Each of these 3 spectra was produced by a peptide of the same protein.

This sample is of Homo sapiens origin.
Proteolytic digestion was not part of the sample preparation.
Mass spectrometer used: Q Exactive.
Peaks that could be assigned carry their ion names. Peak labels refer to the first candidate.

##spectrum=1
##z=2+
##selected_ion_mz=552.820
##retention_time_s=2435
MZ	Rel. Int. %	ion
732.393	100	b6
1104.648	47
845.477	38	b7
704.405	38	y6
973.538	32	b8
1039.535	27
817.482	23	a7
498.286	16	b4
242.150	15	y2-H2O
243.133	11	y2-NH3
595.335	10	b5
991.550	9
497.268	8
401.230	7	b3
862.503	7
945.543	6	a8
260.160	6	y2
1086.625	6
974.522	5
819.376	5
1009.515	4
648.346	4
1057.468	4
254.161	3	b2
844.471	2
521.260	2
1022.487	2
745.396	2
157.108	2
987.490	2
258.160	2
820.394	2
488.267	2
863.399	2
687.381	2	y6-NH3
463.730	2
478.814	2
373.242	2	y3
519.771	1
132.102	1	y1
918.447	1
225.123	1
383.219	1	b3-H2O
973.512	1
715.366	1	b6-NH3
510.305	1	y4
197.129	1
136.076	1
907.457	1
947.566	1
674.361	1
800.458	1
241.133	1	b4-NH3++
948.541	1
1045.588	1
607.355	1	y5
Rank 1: RPFPPHIQL
Estimated confidence: 0.99

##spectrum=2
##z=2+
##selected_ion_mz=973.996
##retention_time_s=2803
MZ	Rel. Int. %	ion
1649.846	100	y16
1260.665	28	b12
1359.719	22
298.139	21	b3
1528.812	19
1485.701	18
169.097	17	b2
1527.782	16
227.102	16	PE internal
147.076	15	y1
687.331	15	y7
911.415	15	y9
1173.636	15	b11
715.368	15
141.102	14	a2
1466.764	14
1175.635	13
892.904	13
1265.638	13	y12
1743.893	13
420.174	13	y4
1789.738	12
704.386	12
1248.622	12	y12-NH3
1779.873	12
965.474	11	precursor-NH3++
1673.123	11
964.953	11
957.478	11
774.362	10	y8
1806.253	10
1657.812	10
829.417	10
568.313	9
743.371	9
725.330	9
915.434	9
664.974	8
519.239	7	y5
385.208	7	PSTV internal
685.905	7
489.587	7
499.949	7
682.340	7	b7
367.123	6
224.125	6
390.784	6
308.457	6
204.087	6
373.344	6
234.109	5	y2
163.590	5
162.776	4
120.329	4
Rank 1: APEPSTVQILHSPAVEGSQ
Estimated confidence: 0.99

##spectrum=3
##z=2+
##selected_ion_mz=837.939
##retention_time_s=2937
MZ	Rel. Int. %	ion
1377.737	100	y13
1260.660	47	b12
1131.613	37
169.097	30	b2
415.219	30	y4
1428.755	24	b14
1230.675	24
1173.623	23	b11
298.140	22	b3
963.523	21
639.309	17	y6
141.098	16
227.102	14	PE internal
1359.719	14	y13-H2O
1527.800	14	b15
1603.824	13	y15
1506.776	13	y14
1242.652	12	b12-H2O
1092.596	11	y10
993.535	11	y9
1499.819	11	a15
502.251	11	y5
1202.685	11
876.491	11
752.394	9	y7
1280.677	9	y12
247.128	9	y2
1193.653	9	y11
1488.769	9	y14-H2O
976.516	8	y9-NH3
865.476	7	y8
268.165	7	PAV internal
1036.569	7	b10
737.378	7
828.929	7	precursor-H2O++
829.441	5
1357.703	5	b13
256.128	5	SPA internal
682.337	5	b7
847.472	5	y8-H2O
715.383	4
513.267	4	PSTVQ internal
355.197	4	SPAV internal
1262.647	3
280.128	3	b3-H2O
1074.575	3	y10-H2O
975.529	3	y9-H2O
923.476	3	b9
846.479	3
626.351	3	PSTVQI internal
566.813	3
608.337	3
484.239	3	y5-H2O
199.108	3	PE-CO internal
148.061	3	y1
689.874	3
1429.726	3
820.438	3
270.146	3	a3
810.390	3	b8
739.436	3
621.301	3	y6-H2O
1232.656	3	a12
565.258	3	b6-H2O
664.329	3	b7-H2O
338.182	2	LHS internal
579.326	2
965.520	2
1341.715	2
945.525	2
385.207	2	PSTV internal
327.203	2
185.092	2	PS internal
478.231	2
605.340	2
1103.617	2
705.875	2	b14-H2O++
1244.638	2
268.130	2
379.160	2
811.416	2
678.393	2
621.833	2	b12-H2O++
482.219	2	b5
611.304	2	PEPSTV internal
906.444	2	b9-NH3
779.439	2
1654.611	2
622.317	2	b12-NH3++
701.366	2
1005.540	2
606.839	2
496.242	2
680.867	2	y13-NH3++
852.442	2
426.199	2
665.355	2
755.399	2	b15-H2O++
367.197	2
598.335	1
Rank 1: APEPSTVQILHSPAVE
Estimated confidence: 0.99

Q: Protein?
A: B-cell receptor CD22 (CD22, P20273).

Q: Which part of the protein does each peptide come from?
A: RPFPPHIQL (139-147), APEPSTVQILHSPAVE (330-345), APEPSTVQILHSPAVEGSQ (330-348).

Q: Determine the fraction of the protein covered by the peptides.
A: Of the 847 residues in the protein, the peptides cover 28, or 3%.